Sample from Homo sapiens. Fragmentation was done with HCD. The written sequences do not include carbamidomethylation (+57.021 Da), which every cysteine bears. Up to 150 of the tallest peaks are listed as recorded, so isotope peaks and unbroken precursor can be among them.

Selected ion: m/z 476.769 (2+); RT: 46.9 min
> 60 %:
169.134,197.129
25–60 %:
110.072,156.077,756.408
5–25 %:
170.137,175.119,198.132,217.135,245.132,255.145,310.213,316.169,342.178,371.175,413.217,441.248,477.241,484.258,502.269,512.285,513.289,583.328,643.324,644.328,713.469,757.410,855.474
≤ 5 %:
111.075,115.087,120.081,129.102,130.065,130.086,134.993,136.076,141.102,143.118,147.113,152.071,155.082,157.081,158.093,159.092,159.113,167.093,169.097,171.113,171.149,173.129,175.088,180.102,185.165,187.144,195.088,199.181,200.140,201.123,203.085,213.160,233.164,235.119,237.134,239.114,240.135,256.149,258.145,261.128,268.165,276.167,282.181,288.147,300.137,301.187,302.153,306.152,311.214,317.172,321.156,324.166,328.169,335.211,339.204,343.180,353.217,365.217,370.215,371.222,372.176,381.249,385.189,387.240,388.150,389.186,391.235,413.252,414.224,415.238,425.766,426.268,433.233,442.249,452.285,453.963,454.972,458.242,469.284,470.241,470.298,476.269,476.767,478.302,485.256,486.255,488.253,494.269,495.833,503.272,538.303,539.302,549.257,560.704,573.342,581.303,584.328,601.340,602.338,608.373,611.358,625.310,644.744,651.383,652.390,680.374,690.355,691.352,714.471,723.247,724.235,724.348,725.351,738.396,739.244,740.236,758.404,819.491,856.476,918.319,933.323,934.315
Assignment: PVLMAVSVH 99%
Mods: none
Monoisotopic mass: 951.5212 Da
Protein's organism: Homo sapiens
Precursor neutral mass: 951.523 Da
Residues the ladder does not order: M4-A5
Marked peaks: y_1 156.077, y_2 255.145, y_3 342.178, y_6 643.324, y_7 756.408, y_8 855.474, b_2 197.129, b_3 310.213, b_5 512.285, b_6 611.358, y_2-H2O 237.134, y_3-H2O 324.166, y_5-H2O 494.269, y_6-H2O 625.310, y_7-H2O 738.396, b_7-H2O 680.374, a_2 169.134, parent++ 476.767, AV-CO internal 143.118, AV internal 171.113, VL-CO internal 185.165, MA internal 203.085, VL internal 213.160, LM-CO internal 217.135, AVS-H2O internal 240.135, LM internal 245.132, AVS internal 258.145, MAV internal 302.153, LMA internal 316.169, MAVS internal 389.186, VLMA internal 415.238, imm. H 110.072, imm. H 13C 111.075, y_1 13C 157.081, a_2 13C 170.137, b_2 13C 198.132, y_2 13C 256.149, b_3 13C 311.214, LMA internal 13C 317.172, y_3 13C 343.180, b_5 13C 513.289, y_6 13C 644.328, y_7 13C 757.410, y_8 13C 856.476